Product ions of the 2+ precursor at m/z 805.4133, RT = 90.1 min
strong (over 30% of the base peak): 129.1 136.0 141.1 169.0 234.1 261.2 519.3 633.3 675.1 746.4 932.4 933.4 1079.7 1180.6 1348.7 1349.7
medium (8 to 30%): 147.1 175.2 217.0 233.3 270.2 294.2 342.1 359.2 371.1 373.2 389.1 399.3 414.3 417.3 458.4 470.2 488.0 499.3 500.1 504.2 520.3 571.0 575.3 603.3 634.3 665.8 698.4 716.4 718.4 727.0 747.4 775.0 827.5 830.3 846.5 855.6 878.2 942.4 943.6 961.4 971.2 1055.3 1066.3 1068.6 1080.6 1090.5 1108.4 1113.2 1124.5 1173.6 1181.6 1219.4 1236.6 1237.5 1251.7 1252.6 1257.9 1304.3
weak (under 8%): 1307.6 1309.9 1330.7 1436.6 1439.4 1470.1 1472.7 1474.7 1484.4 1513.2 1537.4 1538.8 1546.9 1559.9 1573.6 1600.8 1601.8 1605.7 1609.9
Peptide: NFPATFWINPQFK
Estimated probability: 0.99
Precursor error: +2.0 ppm; Intensity explained: 49%; Cleavages seen: 10 of 12
Annotation: y1+ (147.1) | y2+ (294.2) | y4+ (519.3) | y5+ (633.3) | y6+ (746.4) | y7+ (932.4) | y8+ (1079.7) | y9+ (1180.6) | y10+ (1251.7) | y11+ (1348.7) | y11++ (675.1) | b3+ (359.2) | y1-H2O+ (129.1) | y11-H2O+ (1330.7) | b3-NH3+ (342.1) | b7-H2O+ (846.5) | a2+ (234.1) | y4+ M+1 (520.3) | y5+ M+1 (634.3) | y6+ M+1 (747.4) | y7+ M+1 (933.4) | y8+ M+1 (1080.6) | y9+ M+1 (1181.6) | y10+ M+1 (1252.6) | y11+ M+1 (1349.7)

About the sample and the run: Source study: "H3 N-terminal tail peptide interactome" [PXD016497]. The analysed material came from Xenopus laevis. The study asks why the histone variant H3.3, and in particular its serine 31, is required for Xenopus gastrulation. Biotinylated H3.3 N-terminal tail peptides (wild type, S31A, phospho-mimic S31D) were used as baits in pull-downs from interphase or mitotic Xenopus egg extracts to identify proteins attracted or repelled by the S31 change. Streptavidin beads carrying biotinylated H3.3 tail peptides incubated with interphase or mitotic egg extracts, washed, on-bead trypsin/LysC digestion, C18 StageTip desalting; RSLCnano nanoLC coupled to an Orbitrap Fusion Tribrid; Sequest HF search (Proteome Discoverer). Recorded for this sample: material: egg extract; extract: biotinylated H3.3 N-terminal tail peptide pull-down, streptavidin beads. Digestion protease: trypsin. The fragments were produced by HCD. Expect fragment mass errors of up to 0.5 m/z.